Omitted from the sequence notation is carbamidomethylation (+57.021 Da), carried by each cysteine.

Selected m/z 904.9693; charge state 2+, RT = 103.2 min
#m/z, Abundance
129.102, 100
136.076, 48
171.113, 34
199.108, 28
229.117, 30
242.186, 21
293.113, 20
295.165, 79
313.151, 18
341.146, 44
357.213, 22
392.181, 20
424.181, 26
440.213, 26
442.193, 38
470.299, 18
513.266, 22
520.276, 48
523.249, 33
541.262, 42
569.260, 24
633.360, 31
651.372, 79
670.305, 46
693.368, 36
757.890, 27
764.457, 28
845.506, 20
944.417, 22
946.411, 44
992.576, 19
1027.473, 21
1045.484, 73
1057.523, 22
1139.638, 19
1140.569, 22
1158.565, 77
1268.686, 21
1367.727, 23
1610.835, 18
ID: TPGGEVEFEVIKVEYL
Estimated confidence: 80%
Alternatives: PTGGEVEFEVIKVEYL (prob. 20%)
The order of two neighbouring residues is in doubt.
Fragment assignments, assuming the first:
136.076  immonium Y
171.113  a(2)
199.108  b(2)
229.117  internal-EV
242.186  internal-IK
293.113  internal-EY
295.165  y(2)
313.151  b(4)
341.146  internal-PGGE
357.213  internal-KVE
392.181  internal-VEY
424.181  b(5)-18
440.213  internal-PGGEV
442.193  b(5)
470.299  internal-EVIK
513.266  a(6)
520.276  internal-KVEY
523.249  b(6)-18
541.262  b(6)
569.260  internal-PGGEVE
633.360  y(5)-18
651.372  y(5)
670.305  b(7)
693.368  b(13)(2+)
757.890  b(14)(2+)
764.457  y(6)
845.506  y(7)-18
946.411  b(9)
992.576  y(8)
1027.473  b(10)-18
1045.484  b(10)
1139.638  y(9)
1158.565  b(11)
1268.686  y(10)
1610.835  y(14)

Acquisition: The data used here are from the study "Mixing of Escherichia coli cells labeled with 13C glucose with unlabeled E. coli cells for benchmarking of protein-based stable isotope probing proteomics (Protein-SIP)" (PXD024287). The analysed material came from Escherichia coli. Recorded for this sample: strain: K-12; material: cell pellet; medium: M9 minimal medium with glucose. Cleaved with trypsin. Instrument: Q Exactive Plus; fragmentation: HCD.